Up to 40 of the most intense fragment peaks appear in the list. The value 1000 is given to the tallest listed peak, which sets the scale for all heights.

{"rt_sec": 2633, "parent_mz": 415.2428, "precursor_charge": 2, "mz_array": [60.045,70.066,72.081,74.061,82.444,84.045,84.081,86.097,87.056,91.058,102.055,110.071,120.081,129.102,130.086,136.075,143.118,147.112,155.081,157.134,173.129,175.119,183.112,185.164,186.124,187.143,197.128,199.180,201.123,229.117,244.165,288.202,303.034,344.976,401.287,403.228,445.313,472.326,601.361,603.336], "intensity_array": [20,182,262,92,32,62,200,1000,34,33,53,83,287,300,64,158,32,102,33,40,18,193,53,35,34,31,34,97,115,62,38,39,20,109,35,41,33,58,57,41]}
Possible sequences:
* IDEALLR | favoured
* LDEALLR | outside chance
Precursor neutral mass: 828.471 Da
What each peak is, taking the likeliest candidate: 175.119 y1+ +R | 288.202 y2+ +L | 401.287 y3+ +L | 472.326 y4+ +A | 601.361 y5+ +E | 229.117 b2+ +ID | 201.123 a2+ | 84.045 immonium E-H2O | 86.097 immonium L/I | 102.055 immonium E

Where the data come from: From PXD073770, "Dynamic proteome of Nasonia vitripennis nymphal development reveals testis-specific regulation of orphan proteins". Source species: Nasonia vitripennis. The proteins were cleaved with trypsin. These spectra were measured on Q Exactive HF.